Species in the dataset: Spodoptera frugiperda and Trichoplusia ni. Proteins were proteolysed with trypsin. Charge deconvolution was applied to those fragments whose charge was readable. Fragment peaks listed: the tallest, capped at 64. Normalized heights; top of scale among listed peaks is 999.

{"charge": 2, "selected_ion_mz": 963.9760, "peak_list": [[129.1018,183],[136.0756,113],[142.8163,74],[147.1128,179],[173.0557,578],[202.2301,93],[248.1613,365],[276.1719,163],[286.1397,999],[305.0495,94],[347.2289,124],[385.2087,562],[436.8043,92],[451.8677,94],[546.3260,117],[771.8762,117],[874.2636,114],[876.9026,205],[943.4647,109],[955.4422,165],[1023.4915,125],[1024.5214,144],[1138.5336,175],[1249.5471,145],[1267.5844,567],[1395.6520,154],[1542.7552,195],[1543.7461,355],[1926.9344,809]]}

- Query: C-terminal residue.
  Lysine [K].

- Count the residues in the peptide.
  Number of residues: 16.

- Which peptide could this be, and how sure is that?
  1. [+43.0058]-ELVFKEDGQEYAQVTK, probable

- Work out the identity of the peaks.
  129.1018 -> y1-H2O | 136.0756 -> Imm-Y | 147.1128 -> y1 | 173.0557 -> b1 | 248.1613 -> y2 | 276.1719 -> int FK | 286.1397 -> b2 | 347.2289 -> y3 | 385.2087 -> b3 | 546.3260 -> y5 | 771.8762 -> y13^2 | 943.4647 -> b8-H2O | 1138.5336 -> y10 | 1267.5844 -> y11 | 1542.7552 -> y13 | 1543.7461 -> y13+i | 1926.9344 -> precursor

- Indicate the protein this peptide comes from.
  Eukaryotic translation initiation factor 4C (LOC118267011, A0A2H1WP48, Spodoptera frugiperda), residues 25 to 40.

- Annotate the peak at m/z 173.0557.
  The peak at m/z 173.0557 comes from b1, that is, the first residue (E), charge 1+.

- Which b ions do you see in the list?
  b1, b2 and b3.

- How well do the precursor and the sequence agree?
  From the calculated m/z, 963.9758, an error of +0.2 ppm follows.